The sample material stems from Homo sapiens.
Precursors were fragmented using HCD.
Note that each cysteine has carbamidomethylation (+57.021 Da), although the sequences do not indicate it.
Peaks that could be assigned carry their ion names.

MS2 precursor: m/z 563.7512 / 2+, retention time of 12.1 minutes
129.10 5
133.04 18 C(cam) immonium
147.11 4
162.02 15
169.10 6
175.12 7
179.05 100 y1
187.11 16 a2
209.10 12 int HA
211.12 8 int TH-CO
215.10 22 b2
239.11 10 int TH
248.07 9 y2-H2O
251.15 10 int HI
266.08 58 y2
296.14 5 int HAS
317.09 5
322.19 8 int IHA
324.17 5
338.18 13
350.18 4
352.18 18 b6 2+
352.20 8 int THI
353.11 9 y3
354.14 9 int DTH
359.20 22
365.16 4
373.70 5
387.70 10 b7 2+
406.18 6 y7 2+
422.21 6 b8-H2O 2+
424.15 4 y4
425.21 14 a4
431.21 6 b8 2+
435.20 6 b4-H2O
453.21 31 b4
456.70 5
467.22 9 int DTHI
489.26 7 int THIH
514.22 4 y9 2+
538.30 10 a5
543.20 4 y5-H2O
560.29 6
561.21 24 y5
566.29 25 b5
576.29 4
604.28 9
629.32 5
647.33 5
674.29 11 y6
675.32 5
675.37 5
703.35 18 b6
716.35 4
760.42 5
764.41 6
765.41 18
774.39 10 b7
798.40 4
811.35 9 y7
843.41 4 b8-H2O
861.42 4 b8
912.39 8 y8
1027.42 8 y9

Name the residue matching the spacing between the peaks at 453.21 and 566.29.
The match is leucine or isoleucine (L/I): gap 113.08, residue mass 113.08.

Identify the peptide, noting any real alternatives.
VDTHIHASSC [99%]

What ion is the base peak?
Peak at m/z 179.05, assigned y1: the last residue (C), charge 1+.